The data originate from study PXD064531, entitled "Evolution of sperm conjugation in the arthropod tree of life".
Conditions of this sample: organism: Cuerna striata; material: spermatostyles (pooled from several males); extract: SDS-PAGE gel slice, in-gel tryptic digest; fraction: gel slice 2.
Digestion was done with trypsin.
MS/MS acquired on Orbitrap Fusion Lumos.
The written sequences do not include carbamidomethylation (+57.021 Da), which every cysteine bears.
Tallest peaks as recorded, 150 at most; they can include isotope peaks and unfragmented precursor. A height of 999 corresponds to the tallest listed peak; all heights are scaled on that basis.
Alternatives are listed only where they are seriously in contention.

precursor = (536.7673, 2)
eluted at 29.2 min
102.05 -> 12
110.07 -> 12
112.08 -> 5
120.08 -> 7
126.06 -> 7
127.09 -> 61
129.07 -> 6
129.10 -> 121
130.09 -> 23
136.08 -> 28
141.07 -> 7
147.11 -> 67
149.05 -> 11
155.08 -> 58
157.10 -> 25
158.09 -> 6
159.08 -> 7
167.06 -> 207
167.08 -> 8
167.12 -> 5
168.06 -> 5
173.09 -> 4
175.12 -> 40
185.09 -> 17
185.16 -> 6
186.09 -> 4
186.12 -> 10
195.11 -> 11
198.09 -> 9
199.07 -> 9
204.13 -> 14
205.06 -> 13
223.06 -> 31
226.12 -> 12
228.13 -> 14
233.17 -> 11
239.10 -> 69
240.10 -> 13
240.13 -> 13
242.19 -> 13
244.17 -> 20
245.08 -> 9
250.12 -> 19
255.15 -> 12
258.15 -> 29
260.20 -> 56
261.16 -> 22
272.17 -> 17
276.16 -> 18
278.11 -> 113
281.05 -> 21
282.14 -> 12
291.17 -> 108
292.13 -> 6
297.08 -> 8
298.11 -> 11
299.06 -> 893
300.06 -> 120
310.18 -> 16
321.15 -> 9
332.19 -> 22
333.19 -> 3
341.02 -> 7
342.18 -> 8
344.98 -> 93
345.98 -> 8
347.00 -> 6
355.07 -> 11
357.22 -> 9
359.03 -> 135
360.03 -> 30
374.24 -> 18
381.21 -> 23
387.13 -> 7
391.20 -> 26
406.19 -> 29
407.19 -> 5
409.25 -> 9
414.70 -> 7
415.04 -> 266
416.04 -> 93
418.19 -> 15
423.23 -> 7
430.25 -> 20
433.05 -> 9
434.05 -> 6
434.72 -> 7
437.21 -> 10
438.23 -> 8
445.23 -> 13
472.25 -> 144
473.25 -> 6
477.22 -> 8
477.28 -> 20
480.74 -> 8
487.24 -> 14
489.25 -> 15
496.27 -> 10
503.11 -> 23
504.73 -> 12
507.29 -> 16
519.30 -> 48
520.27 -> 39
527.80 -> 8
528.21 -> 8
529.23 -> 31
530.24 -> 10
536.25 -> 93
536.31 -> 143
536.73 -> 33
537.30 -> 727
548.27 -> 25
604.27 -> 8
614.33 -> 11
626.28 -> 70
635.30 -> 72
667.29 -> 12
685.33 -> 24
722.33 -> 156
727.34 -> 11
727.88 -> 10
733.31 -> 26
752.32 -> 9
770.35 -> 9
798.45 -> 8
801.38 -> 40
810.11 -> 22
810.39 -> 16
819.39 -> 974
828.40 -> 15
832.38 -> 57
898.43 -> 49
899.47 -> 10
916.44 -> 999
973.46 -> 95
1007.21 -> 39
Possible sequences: {"VGPPSSAADSGK": "very high"}
Mods: none
Formula: C44H73N13O18
Precursor error: +0.4 ppm
Cleavages seen: 10 of 11
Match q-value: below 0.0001
Stretches of unproven order: none
Matched peaks: y10 at 916.44, y9 at 819.39, y8 at 722.33, a2 at 129.10, y3 at 291.17, y11 at 973.46, y7 at 635.30, y1 at 147.11, int(GP-CO) at 127.09, int(GP) at 155.08, y10-H2O at 898.43, y9-H2O at 801.38, int(PSSAAD) at 529.23, y4 at 406.19, y6 at 548.27, b2 at 157.10, y1-NH3 at 130.09, int(PS) at 185.09, y2 at 204.13, y11++ at 487.24, int(PPS) at 282.14, int(PP) at 195.11, y2-H2O at 186.12, b5 at 438.23, int(PS-H2O) at 167.08, int(SA-H2O) at 141.07, int(SA) at 159.08, int(PP-CO) at 167.12, b4-H2O at 333.19